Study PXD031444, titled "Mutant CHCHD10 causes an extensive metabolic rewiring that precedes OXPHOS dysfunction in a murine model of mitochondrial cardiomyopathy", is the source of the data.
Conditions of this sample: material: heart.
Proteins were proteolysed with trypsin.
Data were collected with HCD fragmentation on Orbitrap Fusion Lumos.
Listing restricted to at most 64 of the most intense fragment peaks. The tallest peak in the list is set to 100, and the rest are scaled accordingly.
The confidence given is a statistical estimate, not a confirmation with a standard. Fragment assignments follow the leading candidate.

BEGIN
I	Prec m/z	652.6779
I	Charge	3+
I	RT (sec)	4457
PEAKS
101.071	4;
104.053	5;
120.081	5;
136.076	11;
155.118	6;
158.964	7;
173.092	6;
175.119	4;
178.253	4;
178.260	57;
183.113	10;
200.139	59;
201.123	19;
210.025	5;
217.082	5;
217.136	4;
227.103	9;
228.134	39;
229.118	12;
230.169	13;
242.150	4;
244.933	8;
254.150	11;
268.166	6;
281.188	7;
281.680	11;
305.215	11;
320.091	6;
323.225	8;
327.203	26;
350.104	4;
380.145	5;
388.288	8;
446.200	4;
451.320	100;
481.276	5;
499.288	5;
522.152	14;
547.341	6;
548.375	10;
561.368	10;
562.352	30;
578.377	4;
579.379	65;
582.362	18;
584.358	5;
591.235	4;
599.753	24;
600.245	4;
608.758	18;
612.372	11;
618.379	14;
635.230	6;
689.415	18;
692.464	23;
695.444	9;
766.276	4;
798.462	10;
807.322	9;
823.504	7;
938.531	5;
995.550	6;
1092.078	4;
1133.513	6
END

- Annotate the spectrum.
  * 451.32 = y1 +K(tmtpro)
* 579.38 = y2 +Q
* 692.46 = y3 +L
* 823.50 = y4 +M
* 938.53 = y5 +D
* 995.55 = y6 +G
* 228.13 = b2 +NL
* 327.20 = b3 +V
* 499.29 = b5 +TA
* 612.37 = b6 +L
* 1133.51 = b11
* 561.37 = y2-H2O
* 562.35 = y2-NH3
* 281.68 = y2-NH3++
* 481.28 = b5-H2O
* 200.14 = a2
* 173.09 = int(TA)
* 183.11 = int(VT-H2O)
* 201.12 = int(VT)
* 242.15 = int(LQ)
* 320.09 = int(DM(ox)G)
* 350.10 = int(SDM(ox))
* 101.07 = immonium Q
* 104.05 = immonium M
* 305.22 = intact tag

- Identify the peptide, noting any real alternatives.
  NLVTALSDM(ox)GDMLQK(tmtpro) (99%)

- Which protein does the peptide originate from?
  Collagen alpha-1(XV) chain (Col15a1, O35206), residues 1112 to 1126.

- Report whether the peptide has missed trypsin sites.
  Count: 0.